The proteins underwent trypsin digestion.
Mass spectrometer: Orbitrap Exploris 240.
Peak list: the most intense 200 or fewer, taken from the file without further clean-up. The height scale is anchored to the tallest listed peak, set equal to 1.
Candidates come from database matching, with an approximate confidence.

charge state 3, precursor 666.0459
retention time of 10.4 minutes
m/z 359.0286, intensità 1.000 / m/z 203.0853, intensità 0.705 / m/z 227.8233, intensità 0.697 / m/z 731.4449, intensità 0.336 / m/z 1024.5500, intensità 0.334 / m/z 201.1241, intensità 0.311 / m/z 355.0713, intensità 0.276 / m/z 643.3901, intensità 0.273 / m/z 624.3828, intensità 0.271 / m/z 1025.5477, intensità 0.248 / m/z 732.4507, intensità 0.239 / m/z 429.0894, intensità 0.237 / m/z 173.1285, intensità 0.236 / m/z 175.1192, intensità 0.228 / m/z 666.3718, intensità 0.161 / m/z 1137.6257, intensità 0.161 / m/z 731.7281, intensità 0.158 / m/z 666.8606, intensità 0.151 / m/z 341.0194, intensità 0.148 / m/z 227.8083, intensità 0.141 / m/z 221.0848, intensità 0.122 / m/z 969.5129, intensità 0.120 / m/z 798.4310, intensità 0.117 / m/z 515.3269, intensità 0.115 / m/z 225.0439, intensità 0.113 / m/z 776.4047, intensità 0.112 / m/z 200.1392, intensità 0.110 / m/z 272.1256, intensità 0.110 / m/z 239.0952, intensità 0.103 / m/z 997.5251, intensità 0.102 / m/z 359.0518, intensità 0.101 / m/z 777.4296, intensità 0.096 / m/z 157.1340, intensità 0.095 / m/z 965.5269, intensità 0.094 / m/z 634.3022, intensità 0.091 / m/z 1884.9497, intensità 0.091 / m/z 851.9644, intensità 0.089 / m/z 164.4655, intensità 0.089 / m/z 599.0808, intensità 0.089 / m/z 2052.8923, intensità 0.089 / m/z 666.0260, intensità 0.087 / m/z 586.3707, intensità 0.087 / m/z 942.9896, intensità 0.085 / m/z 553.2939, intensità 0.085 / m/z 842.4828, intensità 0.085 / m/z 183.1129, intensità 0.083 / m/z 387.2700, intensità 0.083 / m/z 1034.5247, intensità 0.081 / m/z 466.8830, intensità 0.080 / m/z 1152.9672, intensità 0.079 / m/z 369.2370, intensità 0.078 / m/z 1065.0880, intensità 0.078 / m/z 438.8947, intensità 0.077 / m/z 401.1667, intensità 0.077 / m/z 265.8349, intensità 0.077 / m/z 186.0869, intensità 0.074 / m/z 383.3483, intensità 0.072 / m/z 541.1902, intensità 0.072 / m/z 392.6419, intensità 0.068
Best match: RPLSAVIGDDLQPVYKPK (0.90)
Modified residues: none; Elemental formula: C91H150N24O26; Calculated monoisotopic mass: 1995.1153 Da; Error: +0.3 ppm; Bonds covered: 5 of 17
Peak annotations:
731.4449	y6
624.3828	b6
369.2370	b7 2+
1024.5500	b10
1137.6257	b11
842.4828	y7-NH3
175.1192	b3-H2O 2+
732.4507	y6 iso1
1025.5477	b10 iso1
Looks chimeric with: EISLKDKFENM[+15.9949]GAQLVR/3 at m/z 665.35, with y3 387.2700, y4 515.3269, y5 586.3707, y6 643.3901